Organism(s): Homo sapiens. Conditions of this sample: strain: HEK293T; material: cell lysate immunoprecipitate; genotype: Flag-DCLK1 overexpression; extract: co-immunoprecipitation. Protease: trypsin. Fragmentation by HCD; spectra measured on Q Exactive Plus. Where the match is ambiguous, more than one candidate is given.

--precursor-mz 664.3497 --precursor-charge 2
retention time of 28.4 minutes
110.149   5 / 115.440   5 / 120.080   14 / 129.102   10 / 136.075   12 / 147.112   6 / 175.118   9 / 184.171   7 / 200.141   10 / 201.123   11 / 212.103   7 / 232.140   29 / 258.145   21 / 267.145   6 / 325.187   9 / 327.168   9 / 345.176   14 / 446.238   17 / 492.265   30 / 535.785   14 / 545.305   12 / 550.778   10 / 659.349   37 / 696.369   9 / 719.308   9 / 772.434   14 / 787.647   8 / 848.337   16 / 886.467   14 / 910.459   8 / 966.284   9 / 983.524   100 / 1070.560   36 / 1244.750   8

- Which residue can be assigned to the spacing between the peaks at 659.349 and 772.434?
  Taking the difference yields 113.085, in agreement with leucine or isoleucine (L/I), residue mass 113.084.

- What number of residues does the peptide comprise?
  Its length is 13 residues.

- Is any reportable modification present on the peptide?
  No, none.

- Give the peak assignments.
  175.118 (y1) | 232.140 (y2) | 446.238 (y4) | 545.305 (y5) | 659.349 (y6) | 772.434 (y7) | 886.467 (y8) | 983.524 (y9) | 492.265 (y9++) | 1070.560 (y10) | 535.785 (y10++) | 258.145 (b3) | 345.176 (b4) | 327.168 (b4-H2O) | 201.123 (internal-IS) | 212.103 (internal-PN) | 325.187 (internal-PNL)

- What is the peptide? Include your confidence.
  {"SGISPNLNVVDGR": "high, 99%"}